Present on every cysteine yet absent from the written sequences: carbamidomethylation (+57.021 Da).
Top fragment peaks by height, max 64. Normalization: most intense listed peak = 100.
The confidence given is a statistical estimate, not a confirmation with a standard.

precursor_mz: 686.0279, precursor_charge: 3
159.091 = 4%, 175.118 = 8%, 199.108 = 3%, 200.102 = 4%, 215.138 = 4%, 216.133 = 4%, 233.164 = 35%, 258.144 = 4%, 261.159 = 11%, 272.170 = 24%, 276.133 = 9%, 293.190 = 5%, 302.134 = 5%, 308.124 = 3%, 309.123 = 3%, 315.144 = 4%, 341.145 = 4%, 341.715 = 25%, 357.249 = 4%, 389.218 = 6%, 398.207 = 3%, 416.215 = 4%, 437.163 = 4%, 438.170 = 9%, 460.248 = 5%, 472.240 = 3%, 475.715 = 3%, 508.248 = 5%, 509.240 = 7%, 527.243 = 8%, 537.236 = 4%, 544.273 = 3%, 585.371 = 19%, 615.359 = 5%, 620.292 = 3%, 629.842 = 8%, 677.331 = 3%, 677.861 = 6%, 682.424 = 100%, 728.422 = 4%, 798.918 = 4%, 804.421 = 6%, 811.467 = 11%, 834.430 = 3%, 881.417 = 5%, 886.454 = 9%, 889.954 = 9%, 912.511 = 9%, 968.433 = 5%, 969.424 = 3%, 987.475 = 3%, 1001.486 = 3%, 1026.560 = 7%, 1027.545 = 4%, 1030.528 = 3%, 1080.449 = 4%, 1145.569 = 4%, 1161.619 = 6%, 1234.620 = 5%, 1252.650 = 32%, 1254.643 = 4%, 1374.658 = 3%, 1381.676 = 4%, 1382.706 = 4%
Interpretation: IFQASKEPENTEPPTVIR, 99%
Mods: none
Theoretical neutral mass: 2055.0637 Da
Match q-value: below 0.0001
Observed mass: 2055.062 Da
Residues the ladder does not order: I1-F2, S5-K6, P8-E9, P14-I17
Labelled peaks: y1 at 175.12; PT internal at 199.11; QA internal at 200.10; SK internal at 216.13; a2 at 233.16; KE internal at 258.14; b2 at 261.16; FQ internal at 276.13; y5(2+) at 293.19; PEN internal at 341.15; y6(2+) at 341.72; b3 at 389.22; ASKE internal at 416.22; b4 at 460.25; y5 at 585.37; y6 at 682.42; y14(2+) at 798.92; b7 at 804.42; y7 at 811.47; y15(2+) at 834.43; y16-17(2+) at 889.95; y8 at 912.51; y9 at 1026.56; b9 at 1030.53; y11-18 at 1234.62; y11 at 1252.65; b12 at 1374.66; y12 at 1381.68

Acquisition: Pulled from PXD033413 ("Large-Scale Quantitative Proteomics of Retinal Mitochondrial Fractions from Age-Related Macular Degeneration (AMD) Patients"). The sample was taken from Homo sapiens. The protease here was trypsin. Spectra were acquired on Orbitrap Fusion Lumos.